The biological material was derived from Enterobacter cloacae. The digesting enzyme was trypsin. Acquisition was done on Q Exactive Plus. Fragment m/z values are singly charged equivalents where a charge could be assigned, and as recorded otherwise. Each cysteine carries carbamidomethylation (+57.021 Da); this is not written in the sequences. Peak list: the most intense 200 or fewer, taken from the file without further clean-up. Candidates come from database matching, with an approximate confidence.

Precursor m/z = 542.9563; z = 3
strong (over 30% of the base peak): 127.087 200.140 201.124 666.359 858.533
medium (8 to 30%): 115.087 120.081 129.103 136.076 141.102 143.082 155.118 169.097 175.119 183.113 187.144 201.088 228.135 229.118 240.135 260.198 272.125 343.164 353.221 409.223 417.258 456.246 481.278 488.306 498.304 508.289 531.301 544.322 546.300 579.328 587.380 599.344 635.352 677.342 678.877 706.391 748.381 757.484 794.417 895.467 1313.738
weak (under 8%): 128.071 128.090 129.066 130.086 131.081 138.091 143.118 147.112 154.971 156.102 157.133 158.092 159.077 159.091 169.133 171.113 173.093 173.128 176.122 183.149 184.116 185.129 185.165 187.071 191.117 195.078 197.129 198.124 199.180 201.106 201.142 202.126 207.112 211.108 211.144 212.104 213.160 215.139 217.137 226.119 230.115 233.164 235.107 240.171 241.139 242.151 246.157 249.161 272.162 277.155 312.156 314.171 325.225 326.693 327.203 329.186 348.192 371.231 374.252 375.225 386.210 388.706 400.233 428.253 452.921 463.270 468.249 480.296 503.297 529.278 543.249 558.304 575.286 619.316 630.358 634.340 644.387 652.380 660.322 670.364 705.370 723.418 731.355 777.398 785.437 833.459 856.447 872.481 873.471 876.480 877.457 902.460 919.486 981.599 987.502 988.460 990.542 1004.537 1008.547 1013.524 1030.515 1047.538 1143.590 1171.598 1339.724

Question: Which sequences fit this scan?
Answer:
#1 AAEALYLTQSAVSFR: 99%

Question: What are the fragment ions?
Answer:
  115.087 a2
  120.081 imm(F)
  136.076 imm(Y)
  143.082 b2
  158.092 y1-NH3
  175.119 y1
  176.122 y1 13C
  272.125 b3
  314.171 int(EAL)
  343.164 b4
  348.192 int(ALY)
  388.706 y7-H2O 2+
  409.223 y3
  428.253 a5
  456.246 b5
  508.289 y4
  579.328 y5
  619.316 b6
  634.340 y11-NH3 2+
  666.359 y6
  777.398 y7-NH3
  794.417 y7
  877.457 y8-H2O
  895.467 y8
  990.542 y9-H2O
  1008.547 y9
  1030.515 b10-H2O